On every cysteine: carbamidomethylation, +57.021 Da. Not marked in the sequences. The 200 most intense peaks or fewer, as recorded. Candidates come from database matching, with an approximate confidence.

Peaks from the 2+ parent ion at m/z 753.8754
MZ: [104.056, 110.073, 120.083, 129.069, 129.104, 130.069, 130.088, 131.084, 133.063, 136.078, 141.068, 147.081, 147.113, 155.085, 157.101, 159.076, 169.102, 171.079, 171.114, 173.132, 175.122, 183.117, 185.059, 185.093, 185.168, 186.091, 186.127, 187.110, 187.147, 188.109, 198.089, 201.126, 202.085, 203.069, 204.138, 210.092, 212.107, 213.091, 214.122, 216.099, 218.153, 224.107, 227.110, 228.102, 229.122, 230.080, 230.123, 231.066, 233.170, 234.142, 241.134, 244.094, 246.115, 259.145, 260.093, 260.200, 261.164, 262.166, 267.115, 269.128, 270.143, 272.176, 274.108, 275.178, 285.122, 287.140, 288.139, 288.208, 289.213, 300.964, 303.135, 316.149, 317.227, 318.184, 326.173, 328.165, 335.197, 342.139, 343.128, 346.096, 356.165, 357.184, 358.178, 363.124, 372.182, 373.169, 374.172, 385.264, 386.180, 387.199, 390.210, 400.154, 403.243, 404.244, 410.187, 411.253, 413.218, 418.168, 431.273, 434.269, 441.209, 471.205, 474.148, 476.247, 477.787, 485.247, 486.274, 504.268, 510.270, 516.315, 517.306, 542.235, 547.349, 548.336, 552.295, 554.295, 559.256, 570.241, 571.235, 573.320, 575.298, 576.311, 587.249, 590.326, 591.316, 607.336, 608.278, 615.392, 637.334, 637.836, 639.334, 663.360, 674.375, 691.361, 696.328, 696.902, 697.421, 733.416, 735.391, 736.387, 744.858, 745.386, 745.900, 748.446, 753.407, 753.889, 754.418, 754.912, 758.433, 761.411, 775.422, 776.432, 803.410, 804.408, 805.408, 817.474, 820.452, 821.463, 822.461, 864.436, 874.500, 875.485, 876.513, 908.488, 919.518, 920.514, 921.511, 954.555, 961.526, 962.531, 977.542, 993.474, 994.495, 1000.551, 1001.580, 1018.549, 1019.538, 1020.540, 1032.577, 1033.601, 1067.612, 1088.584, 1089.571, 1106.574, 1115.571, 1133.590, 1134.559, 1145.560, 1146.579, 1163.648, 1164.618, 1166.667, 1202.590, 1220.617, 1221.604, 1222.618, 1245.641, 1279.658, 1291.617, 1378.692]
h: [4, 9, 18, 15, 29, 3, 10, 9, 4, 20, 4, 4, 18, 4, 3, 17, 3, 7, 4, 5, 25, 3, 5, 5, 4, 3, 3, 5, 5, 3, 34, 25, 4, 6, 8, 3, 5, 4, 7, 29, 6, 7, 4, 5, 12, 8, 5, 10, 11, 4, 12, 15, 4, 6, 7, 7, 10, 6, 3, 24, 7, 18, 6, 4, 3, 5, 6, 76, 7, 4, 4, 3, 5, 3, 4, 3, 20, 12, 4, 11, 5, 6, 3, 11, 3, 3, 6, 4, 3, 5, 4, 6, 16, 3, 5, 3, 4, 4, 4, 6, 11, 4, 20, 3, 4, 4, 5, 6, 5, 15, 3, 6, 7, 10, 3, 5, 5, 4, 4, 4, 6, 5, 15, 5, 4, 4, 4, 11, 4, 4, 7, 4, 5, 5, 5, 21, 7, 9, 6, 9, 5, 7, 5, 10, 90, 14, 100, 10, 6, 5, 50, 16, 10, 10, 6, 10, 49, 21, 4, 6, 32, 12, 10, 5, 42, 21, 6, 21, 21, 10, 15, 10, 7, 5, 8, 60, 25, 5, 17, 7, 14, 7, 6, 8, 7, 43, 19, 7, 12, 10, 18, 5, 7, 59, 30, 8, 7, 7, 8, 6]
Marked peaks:
175.122: y1
288.208: y2
403.243: y3
516.315: y4
615.392: y5
775.422: y6
874.500: y7
961.526: y8
1018.549: y9
1133.590: y10
1220.617: y11
1378.692: y13
129.069: b2
216.099: b3
287.140: b4
374.172: b5
1000.551: y9-18
1115.571: y10-18
1202.590: y11-18
637.334: y12-18(2+)
198.089: b3-18
269.128: b4-18
356.165: b5-18
188.109: a3
259.145: a4
744.858: prec-18(2+)
260.093: internal SDG
274.108: internal ASD
289.213: y2+i
404.244: y3+i
637.836: y12-18(2+)+i
776.432: y6+i
962.531: y8+i
Proposed sequence: GASASDGSVCVLDLR (0.99)
PTMs: only the fixed ones
Formula: C60H103N19O24S
Share of listed intensity explained: 29%
Bonds covered: 13 of 14
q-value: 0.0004
Residues the ladder does not order: G1-A2

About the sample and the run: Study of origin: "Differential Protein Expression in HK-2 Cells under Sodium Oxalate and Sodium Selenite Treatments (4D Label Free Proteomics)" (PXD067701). Species sampled: Homo sapiens. The sample: strain: HK-2; material: cells; treatment: sodium oxalate. For digestion, trypsin was used. Mass spectrometer: Q Exactive. Fragmentation method: HCD.